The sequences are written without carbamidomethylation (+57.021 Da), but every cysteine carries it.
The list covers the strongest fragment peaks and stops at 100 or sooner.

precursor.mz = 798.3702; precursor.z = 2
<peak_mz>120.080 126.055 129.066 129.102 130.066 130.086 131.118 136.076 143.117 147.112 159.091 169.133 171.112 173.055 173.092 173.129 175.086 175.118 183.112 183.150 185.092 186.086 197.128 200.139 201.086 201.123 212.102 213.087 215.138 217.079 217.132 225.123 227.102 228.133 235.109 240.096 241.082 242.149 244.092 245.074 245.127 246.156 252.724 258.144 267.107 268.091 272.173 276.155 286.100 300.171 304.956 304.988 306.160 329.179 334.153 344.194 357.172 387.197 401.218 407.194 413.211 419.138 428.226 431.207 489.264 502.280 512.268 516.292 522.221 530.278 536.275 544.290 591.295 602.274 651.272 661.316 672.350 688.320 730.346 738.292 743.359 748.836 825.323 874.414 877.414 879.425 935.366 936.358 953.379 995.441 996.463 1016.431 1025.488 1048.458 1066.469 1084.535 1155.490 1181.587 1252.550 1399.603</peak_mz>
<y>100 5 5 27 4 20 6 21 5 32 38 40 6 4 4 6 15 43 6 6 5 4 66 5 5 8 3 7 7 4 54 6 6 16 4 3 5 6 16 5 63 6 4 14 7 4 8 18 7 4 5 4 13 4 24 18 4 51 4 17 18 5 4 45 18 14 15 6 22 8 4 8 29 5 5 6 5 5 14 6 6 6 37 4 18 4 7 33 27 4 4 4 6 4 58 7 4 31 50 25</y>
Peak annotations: F immonium = 120.08, y1-18 = 129.10, y1-17 = 130.09, y1 = 147.11, W immonium = 159.09, a2 = 169.13, b2 = 197.13, int(SE) = 217.08, int(PF-28) = 217.13, int(LQ) = 242.15, int(ED) = 245.07, int(PF) = 245.13, y2-18 = 258.14, int(WL-28) = 272.17, y2 = 276.16, int(WL) = 300.17, int(FW-28) = 306.16, int(LQS) = 329.18, int(FW) = 334.15, b3 = 344.19, y3 = 407.19, int(SSED) = 419.14, int(WLQ) = 428.23, int(PFW) = 431.21, a4 = 502.28, b4-18 = 512.27, y4 = 522.22, b4 = 530.28, int(PFWL) = 544.29, y5 = 651.27, int(PFWLQ) = 672.35, y6 = 738.29, y12^2 = 748.84, y7 = 825.32, y8-18 = 935.37, y8-17 = 936.36, y8 = 953.38, y9-18 = 1048.46, y9 = 1066.47, y10 = 1252.55, y11 = 1399.60
What it could be:
  VPFWLQSSEDMEK (prob. 99%)
PTMs: none | Elemental formula: C72H106N16O23S | Precursor mass error: -4.9 ppm | Intensity explained: 64% | Bond coverage: 12 of 12 | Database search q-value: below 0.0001 | Measured neutral mass: 1594.726 Da

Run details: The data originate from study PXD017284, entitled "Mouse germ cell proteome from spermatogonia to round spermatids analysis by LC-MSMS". The sample was taken from Mus musculus. Sample conditions: material: male germ cells; fraction: fraction 1. Protease: trypsin. MS instrument: Q Exactive HF | fragmentation: HCD.